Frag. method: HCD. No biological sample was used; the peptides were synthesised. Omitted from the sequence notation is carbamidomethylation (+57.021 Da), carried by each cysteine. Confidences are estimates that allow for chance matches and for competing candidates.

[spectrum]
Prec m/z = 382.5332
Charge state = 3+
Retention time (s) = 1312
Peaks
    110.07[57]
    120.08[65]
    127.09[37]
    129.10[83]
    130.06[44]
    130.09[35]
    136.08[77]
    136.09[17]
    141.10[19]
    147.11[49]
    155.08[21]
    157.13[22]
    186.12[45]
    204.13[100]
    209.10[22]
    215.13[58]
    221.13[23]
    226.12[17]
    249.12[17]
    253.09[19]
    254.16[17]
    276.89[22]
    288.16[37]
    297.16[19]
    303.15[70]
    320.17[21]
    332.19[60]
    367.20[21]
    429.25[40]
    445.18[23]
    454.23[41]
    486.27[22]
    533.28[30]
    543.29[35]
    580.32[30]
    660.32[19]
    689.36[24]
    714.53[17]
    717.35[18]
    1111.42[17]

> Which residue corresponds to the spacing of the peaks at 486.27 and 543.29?
That is a gap of 57.02, so it matches glycine (G) (residue mass 57.02).

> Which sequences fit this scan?
1. YRPWGGPGAGK [99%]

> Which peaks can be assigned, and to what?
ion	m/z
internal GP-CO	127.09
y(1)-H2O	129.10
y(1)-NH3	130.09
immonium Y	136.08
y(1)	147.11
internal GP	155.08
y(2)-H2O	186.12
y(2)	204.13
y(5)++	215.13
internal PGA	226.12
internal RP	254.16
b(2)-NH3	303.15
b(2)	320.17
y(4)	332.19
y(5)	429.25
y(6)	486.27
y(7)	543.29
b(5)	660.32
a(6)	689.36
b(6)	717.35

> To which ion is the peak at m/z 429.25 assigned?
m/z 429.25, ion y(5), the last 5 residues (PGAGK), charge 1+.

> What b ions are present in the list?
b2, b5 and b6.